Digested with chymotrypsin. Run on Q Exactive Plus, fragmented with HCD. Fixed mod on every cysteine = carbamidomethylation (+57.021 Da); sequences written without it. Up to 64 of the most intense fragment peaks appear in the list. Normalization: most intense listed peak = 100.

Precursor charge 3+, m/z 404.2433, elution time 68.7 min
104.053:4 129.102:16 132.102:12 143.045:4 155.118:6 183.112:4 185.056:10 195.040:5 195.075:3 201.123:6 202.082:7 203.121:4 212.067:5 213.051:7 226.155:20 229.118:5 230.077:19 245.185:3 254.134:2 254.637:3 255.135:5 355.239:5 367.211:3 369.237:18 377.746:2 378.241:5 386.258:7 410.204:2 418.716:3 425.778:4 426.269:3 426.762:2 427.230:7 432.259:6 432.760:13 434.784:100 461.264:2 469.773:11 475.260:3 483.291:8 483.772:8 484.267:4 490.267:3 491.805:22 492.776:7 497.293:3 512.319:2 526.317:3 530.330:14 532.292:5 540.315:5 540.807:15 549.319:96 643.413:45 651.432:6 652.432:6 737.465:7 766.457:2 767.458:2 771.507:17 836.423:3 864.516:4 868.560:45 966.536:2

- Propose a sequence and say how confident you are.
  IDNPKLRELL
How sure: 0.99

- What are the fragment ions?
  y1 132.102, a2 201.123, internal-DN-CO 202.082, internal-PK 226.155, b2 229.118, internal-DN 230.077, y2 245.185, y6-NH3²⁺ 377.746, y6²⁺ 386.258, y7-H2O²⁺ 425.778, y7-NH3²⁺ 426.269, y7²⁺ 434.784, b8-NH3²⁺ 475.260, y8-NH3²⁺ 483.291, b8²⁺ 483.772, y8²⁺ 491.805, y4-H2O 512.319, y4 530.330, b9²⁺ 540.315, y9-NH3²⁺ 540.807, y9²⁺ 549.319, y5 643.413, internal-PKLREL 737.465, y6 771.507, y7 868.560, b8 966.536

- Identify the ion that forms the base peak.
  The peak at m/z 434.784 is assigned to y7²⁺, which represents the last 7 residues (PKLRELL), charge 2+.